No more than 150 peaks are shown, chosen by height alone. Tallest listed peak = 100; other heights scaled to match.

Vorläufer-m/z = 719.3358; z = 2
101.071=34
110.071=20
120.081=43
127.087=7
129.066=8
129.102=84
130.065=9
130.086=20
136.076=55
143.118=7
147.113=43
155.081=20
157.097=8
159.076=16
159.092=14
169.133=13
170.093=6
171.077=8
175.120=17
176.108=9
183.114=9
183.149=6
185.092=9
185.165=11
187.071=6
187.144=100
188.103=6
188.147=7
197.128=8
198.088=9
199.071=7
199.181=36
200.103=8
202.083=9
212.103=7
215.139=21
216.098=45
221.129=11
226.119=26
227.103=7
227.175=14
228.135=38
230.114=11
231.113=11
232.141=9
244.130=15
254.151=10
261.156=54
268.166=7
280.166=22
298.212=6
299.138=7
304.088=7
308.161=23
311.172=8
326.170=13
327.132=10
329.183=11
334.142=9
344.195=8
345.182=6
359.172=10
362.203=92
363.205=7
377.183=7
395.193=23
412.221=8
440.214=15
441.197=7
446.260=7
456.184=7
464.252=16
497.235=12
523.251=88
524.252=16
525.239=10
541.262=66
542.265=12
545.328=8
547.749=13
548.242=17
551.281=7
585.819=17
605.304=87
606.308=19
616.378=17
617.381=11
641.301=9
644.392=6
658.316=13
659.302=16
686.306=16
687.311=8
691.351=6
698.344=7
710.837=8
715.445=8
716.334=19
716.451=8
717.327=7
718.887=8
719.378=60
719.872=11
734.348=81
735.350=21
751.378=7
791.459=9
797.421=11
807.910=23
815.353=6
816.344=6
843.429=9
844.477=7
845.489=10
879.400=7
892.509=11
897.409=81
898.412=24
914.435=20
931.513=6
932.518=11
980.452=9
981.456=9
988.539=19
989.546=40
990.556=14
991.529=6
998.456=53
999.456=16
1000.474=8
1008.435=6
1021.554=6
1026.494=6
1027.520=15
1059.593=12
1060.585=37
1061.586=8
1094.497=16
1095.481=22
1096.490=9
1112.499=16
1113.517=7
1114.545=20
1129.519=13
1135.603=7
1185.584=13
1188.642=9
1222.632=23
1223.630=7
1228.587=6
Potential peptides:
* (-17.03)-QTLNTYEGWTNK	near certain
Chemical formula: C64H92N16O22
Mass error: -0.1 ppm
From protein: S-adenosylmethionine:tRNA ribosyltransferase-isomerase (queA, A0A1H4JHN1)
Location: 276-287
What each peak is:
- y3, 362.203
- b5-H2O, 523.251
- y5, 605.304
- y1-H2O, 129.102
- y6, 734.348
- y7, 897.409
- b5, 541.262
- Imm-Y, 136.076
- y2, 261.156
- y8, 998.456
- int NT, 216.098
- y1, 147.113
- int LN, 228.135
- Imm-Q, 101.071
- y7 isotope, 898.412
- b3-H2O, 308.161
- y9-NH3, 1095.481
- y6 isotope, 735.350
- y1-NH3, 130.086
- y6-H2O, 716.334
- y5 isotope, 606.308
- y9-NH3++, 548.242
- b5-H2O isotope, 524.252
- y9-H2O, 1094.497
- y8 isotope, 999.456
- y9, 1112.499
- int EG-CO, 159.076
- b4, 440.214
- y2-NH3, 244.130
- Imm-W, 159.092
- y9-H2O++, 547.749
- b3, 326.170
- b5 isotope, 542.265
- int TLN, 329.183
- int NT-H2O, 198.088
- y8-H2O, 980.452
- y9-NH3 isotope, 1096.490
- a2, 185.092
- y8-H2O isotope, 981.456
- int TLN-H2O, 311.172
- a4, 412.221
- y3-H2O, 344.195
- y7-H2O, 879.400
- y3 isotope, 363.205
- b7-H2O, 815.353
- b7-NH3, 816.344
- int NT-CO, 188.103
- int EG, 187.071
Another precursor seems to contribute: TISNETFVVDLAK, 2+, precursor 718.89. Ions: b2 215.139, y4 446.260, y5 545.328, y8 892.509, y9 1021.554, y10 1135.603, y11 1222.632

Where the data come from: The sample originates from Maribacter sp. MAR_2009_72. Experimental condition: strain: MAR_2009_72 (DSM 29384); material: cells; medium: HaHa_100V with 0.3 g/L casamino acids; treatment: galactose; dose: 2 g/L; time: harvest at OD600 0.25. The sample was digested using trypsin. MS/MS on Q Exactive HF, fragmentation by HCD.